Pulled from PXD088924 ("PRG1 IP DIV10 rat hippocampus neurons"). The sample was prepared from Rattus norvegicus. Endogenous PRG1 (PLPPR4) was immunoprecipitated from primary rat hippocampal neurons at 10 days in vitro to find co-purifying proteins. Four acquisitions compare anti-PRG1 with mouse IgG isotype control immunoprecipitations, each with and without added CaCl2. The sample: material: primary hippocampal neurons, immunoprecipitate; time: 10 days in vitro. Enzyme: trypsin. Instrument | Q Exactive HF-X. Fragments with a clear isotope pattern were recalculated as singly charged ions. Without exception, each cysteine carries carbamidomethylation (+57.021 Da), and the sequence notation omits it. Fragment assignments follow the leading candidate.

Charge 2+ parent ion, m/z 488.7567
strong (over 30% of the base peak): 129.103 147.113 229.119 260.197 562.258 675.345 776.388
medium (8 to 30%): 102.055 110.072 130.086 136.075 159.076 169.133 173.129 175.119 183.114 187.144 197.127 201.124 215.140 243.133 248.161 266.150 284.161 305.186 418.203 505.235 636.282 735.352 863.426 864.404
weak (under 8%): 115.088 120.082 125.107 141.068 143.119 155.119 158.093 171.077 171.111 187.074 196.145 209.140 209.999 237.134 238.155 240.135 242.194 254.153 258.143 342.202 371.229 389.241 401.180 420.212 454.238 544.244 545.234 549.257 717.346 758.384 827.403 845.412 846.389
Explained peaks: 175.119 -> y1+ +R, 418.203 -> y4+ +GGE, 505.235 -> y5+ +S, 562.258 -> y6+ +G, 675.345 -> y7+ +L, 776.388 -> y8+ +T, 863.426 -> y9+ +S, 201.124 -> b2+ +LS, 158.093 -> y1-NH3+, 401.180 -> y4-NH3+, 544.244 -> y6-H2O+, 545.234 -> y6-NH3+, 758.384 -> y8-H2O+, 845.412 -> y9-H2O+, 846.389 -> y9-NH3+, 183.114 -> b2-H2O+, 284.161 -> b3-H2O+, 173.129 -> a2+, 143.119 -> internal LG-CO, 171.111 -> internal LG, 187.144 -> internal TL-CO, 197.127 -> internal TL-H2O, 215.140 -> internal TL, 240.135 -> internal LGS-H2O, 258.143 -> internal LGS, 102.055 -> immonium E
Possible sequences:
- LSTLGSGGER - 0.99
Chemical formula: C39H69N13O16 | Theoretical neutral mass: 975.4985 Da | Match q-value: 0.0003 | Taxon: Rattus norvegicus | Neutral mass: 975.499 Da | Residues whose order the peaks leave open: G7-E9